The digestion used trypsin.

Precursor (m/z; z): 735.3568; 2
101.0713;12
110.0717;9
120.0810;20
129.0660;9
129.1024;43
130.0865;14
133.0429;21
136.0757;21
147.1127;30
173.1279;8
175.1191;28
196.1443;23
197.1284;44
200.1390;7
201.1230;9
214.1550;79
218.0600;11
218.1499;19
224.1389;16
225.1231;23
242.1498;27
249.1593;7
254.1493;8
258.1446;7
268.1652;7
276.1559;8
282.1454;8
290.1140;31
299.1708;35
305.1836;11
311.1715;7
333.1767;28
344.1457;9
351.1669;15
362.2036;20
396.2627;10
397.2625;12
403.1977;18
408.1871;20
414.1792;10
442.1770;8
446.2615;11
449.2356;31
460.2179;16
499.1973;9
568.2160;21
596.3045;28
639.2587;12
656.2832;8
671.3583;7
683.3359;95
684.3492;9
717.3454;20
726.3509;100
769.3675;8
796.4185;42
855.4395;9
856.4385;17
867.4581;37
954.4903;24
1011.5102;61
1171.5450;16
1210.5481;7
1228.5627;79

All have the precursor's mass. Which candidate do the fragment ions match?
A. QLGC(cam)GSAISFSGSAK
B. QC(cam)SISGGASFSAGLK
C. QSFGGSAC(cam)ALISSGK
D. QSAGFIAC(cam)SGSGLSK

Option A. For the b and y ions, the match counts are 15 for A, 1 for B, 1 for C and 1 for D.

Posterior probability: 0.99
Annotation: 147.1127 y1+, 218.1499 y2+, 305.1836 y3+, 362.2036 y4+, 449.2356 y5+, 596.3045 y6+, 683.3359 y7+, 796.4185 y8+, 867.4581 y9+, 954.4903 y10+, 1011.5102 y11+, 1171.5450 y12+, 1228.5627 y13+, 242.1498 b2+, 299.1708 b3+, 129.1024 y1-H2O+, 130.0865 y1-NH3+, 200.1390 y2-H2O+, 201.1230 y2-NH3+, 1210.5481 y13-H2O+, 224.1389 b2-H2O+, 225.1231 b2-NH3+, 282.1454 b3-NH3+, 442.1770 b4-NH3+, 499.1973 b5-NH3+, 656.2832 b7-H2O+, 769.3675 b8-H2O+, 101.0713 a1+, 214.1550 a2+, 726.3509 parent-H2O++, 218.0600 GC(cam) internal, 120.0810 immonium F, 133.0429 immonium C(cam)